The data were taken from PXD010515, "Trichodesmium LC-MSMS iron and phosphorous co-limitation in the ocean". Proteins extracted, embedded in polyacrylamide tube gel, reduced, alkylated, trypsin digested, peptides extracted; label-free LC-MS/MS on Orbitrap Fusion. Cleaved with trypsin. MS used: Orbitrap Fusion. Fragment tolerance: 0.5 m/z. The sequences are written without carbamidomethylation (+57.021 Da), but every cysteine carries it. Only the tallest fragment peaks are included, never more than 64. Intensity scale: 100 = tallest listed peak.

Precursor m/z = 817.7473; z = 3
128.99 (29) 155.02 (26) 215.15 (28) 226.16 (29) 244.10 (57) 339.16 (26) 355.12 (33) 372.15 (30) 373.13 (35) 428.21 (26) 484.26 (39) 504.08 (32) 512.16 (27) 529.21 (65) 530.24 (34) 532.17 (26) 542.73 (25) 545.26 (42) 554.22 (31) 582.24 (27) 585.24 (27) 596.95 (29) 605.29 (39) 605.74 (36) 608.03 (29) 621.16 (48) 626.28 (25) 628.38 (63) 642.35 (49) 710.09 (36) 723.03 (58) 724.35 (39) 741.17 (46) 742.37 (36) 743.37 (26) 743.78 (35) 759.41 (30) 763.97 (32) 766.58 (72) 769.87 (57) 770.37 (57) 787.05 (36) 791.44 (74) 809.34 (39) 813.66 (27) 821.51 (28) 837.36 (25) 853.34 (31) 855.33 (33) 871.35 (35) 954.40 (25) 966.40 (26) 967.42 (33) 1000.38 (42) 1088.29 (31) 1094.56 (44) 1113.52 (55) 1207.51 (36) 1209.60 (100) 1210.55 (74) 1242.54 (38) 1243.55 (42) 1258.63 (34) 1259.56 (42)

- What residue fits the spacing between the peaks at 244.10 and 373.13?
  The interval measures 129.03 and matches glutamate (E), residue mass 129.04.

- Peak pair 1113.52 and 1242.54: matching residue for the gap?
  Gap of 129.02 observed, consistent with residue mass 129.04 for glutamate (E).

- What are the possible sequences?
  KNEKIEEELEPGTYYVGVEPK, almost certain, 99%

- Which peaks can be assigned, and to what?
  y1-18 (128.99), a2 (215.15), b2-17 or y2-18 (226.16), y2 (244.10), b3-17 or y3-18 (355.12), b3 (372.15), y3 (373.13), y5-17 (512.16), y5 (529.21), a5 (585.24), y11^2+ (605.29), y6 (628.38), b6-18 (724.35), y7 (791.44), b7-18 (853.34), y15^2+ (855.33), b7 (871.35), y8 (954.40), b8 (1000.38), b9 (1113.52), y11 (1209.60), y11 M+1 (1210.55), b10 (1242.54)

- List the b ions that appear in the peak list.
  b3, b7, b8, b9 and b10.

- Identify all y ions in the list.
  y2, y3, y5, y6, y7, y8, y11 and y15.

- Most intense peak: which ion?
  At m/z 1209.60 the ion is y11, which denotes the last 11 residues (PGTYYVGVEPK), charge 1+.

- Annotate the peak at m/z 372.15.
  m/z 372.15 corresponds to b3, i.e. the first 3 residues (KNE), charge 1+.